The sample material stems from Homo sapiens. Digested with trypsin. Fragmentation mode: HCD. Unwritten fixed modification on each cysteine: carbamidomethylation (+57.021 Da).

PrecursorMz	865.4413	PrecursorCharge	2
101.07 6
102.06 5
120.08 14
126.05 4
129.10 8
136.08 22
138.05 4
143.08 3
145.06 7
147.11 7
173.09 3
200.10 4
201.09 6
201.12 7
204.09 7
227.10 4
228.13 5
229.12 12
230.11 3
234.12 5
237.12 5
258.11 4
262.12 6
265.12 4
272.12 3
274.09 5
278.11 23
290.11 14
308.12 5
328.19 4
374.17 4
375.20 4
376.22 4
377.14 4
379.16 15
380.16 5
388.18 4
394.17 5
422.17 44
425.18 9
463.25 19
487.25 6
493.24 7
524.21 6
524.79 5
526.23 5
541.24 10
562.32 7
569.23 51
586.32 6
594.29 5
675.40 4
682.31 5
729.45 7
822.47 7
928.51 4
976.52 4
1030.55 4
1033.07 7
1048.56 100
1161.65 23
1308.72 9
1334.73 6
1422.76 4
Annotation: y_1 +K 147.11, y_3 +TQ 376.22, y_4 +S 463.25, y_5 +V 562.32, y_6 +L 675.40, y_7 +F 822.47, y_9 +PE 1048.56, y_9^2+ 524.79, y_10 +L 1161.65, y_11 +F 1308.72, y_12 +N 1422.76, b_1 +[+43.0058]-T 145.06, b_2 +Y 308.12, b_3 +N 422.17, b_4 +F 569.23, b_5 +L 682.31, y_1-18 129.10, y_9-18 1030.55, b_2-18 290.11, a_3 394.17, a_4 541.24, int PE 227.10, int TQ 230.11, int NF-28 234.12, int NF 262.12, int YN 278.11, int PEF 374.17, int NFL 375.20, int YNF 425.18, int FLPE 487.25, int PEFLV 586.32, imm. Q 101.07, imm. E 102.06, imm. F 120.08, imm. Y 136.08
What it could be: {"[+43.0058]-TYNFLPEFLVSTQK": "99%"}
Modified residues: carbamylation on the N-terminus; Calculated monoisotopic mass: 1728.8723 Da; Observed mass: 1728.868 Da